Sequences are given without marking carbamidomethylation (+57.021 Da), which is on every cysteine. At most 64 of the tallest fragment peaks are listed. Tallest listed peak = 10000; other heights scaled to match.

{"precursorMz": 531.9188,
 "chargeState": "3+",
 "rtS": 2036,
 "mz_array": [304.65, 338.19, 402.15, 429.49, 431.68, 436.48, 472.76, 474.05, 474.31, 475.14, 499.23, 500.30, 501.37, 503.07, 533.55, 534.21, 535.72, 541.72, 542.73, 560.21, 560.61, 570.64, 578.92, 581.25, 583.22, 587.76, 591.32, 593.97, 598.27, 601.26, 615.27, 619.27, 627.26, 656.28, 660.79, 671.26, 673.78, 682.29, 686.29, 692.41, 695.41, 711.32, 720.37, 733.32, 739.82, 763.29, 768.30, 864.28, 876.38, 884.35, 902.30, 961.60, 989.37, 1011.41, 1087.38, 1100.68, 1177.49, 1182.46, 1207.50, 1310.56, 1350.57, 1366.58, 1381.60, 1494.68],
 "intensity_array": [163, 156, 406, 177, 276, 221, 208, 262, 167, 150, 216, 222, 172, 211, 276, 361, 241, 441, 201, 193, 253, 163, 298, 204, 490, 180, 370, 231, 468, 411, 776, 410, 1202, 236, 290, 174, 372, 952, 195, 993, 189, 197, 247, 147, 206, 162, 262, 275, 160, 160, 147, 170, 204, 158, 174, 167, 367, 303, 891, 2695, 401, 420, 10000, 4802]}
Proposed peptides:
1) VLADLAMNHPEAFK and a calcium ion in place of two protons (+37.947 Da), position not fixed by the fragments, 0.90
Source protein: Large ribosomal subunit protein bL20 (rplT, A5FP04); Protein positions: 94-107; Neutral mass: 1592.735 Da
Peak labels:
- y8, 1011.41
- y10++, 598.27
- y11, 1310.56
- y12, 1381.60
- y13, 1494.68
- b11++, 615.27
- y7-H2O++, 431.68
- y12-H2O++, 682.29

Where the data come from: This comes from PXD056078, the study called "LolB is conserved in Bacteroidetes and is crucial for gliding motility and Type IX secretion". The sample comes from Flavobacterium johnsoniae. Digestion of the proteins employed trypsin. Instrument | timsTOF Pro.